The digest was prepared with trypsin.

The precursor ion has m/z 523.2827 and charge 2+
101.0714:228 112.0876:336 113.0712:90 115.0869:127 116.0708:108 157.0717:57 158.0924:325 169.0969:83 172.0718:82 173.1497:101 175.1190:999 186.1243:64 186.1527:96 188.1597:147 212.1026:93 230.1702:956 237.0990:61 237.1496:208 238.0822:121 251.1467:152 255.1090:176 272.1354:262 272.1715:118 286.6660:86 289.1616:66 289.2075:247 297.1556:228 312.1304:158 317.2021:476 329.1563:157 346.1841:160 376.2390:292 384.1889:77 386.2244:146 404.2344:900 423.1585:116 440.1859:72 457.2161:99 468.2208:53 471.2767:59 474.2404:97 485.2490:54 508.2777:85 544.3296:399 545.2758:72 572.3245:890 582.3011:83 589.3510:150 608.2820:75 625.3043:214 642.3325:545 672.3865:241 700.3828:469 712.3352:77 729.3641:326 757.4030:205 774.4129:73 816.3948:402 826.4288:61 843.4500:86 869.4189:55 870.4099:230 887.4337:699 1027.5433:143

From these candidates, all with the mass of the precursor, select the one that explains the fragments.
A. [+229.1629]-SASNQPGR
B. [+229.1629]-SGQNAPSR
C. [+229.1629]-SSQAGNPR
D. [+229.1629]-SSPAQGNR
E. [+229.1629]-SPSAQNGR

D, i.e. [+229.1629]-SSPAQGNR. Matched b and y ions: 3 for A, 3 for B, 6 for C, 12 for D and 8 for E.

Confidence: confident, 99%
Matched peaks: 101.0714 is imm Q; 112.0876 is imm R-NH3; 158.0924 is y1-NH3; 169.0969 is internal-PA; 172.0718 is internal-GN; 175.1190 is y1; 230.1702 is cleaved tag; 272.1354 is y2-NH3; 289.1616 is y2; 289.2075 is a1; 297.1556 is internal-PAQ; 317.2021 is b1; 329.1563 is y3-NH3; 346.1841 is y3; 376.2390 is a2; 384.1889 is internal-SPAQ; 386.2244 is b2-H2O; 404.2344 is b2; 457.2161 is y4-NH3; 468.2208 is internal-PAQGN; 474.2404 is y4; 544.3296 is a4; 545.2758 is y5; 572.3245 is b4; 625.3043 is y6-NH3; 642.3325 is y6; 672.3865 is a5; 700.3828 is b5; 712.3352 is y7-NH3; 729.3641 is y7; 757.4030 is b6